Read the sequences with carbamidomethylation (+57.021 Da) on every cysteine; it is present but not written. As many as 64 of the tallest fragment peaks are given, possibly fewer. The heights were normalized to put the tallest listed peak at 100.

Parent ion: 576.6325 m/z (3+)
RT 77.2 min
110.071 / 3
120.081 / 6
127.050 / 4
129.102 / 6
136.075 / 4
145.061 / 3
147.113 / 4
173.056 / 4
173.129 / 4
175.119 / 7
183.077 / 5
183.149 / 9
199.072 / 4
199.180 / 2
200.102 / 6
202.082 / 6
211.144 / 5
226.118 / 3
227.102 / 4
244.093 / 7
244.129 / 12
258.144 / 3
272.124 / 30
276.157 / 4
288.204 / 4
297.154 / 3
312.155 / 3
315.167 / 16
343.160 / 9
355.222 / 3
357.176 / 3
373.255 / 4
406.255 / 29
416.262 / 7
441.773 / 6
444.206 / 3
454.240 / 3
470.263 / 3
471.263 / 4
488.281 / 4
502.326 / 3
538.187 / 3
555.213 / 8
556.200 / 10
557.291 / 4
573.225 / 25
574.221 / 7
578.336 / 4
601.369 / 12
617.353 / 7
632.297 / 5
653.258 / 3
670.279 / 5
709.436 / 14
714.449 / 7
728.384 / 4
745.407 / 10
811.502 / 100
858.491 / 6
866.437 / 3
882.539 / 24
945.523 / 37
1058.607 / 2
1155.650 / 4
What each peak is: 147.11 y1 +K | 276.16 y2 +E | 502.33 y4 +LI | 617.35 y5 +D | 745.41 y6 +Q | 858.49 y7 +L | 945.52 y8 +S | 1058.61 y9 +L | 1155.65 y10 +P | 578.34 y10++ | 200.10 b2 +AQ | 573.23 b6 | 670.28 b7 +P | 129.10 y1-H2O | 258.14 y2-H2O | 728.38 y6-NH3 | 183.08 b2-NH3 | 555.21 b6-H2O | 556.20 b6-NH3 | 653.26 b7-NH3 | 357.18 internal-LQD | 444.21 internal-SLQD | 470.26 internal-LQDL
Matches:
#1 AQDGSNPLSLQDLIEK: 99%
Modifications: none
Molecular formula: C73H122N20O28
Calculated mass: 1726.8737 Da
Matched intensity: 30%
Bond coverage: 10 of 15
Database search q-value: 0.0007
Organism: Rattus norvegicus
Precursor neutral mass: 1726.876 Da
Residues the ladder does not order: A1-Q2, D3-N6

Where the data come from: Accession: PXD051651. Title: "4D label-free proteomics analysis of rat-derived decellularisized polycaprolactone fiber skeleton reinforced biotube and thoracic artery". Organism(s): Rattus norvegicus. Sample conditions: material: decellularized polycaprolactone fiber reinforced biotube. Protein digestion was performed with trypsin. The mass spectrometer used was Orbitrap Fusion, with HCD as the fragmentation method.